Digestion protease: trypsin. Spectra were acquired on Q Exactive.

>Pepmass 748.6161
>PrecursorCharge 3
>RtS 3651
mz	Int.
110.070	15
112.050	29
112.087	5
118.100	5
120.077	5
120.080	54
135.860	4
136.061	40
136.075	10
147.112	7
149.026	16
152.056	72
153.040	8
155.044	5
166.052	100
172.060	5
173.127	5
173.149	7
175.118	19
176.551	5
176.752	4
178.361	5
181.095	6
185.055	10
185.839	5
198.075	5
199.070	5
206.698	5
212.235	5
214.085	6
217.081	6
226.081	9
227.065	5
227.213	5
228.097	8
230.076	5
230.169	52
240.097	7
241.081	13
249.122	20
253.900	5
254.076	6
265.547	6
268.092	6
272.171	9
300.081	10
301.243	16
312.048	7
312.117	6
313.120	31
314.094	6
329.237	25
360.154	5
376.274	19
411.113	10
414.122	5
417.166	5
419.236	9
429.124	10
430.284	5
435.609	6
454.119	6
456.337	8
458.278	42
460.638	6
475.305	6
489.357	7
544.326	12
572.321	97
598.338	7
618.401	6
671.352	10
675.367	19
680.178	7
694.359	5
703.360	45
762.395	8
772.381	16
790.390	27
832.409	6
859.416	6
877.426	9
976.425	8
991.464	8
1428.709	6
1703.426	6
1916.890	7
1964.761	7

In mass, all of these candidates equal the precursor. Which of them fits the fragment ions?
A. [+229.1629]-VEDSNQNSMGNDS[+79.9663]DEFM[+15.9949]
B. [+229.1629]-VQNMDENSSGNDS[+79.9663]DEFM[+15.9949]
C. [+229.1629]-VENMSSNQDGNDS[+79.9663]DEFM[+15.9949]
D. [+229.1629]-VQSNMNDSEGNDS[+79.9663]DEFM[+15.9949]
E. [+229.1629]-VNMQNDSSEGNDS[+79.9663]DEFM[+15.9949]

(C)

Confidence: almost certain, 99%
Peaks accounted for:
y1: 166.052
y2: 313.120
b1: 329.237
b2: 458.278
b3: 572.321
b4: 703.360
b5: 790.390
b6: 877.426
b7: 991.464
y2-CH4SO: 249.122
b5-H2O: 772.381
b6-H2O: 859.416
a1: 301.243
a2: 430.284
a3: 544.326
a4: 675.367
a5: 762.395
internal-ND: 230.076
imm(F): 120.080
intact tag: 230.169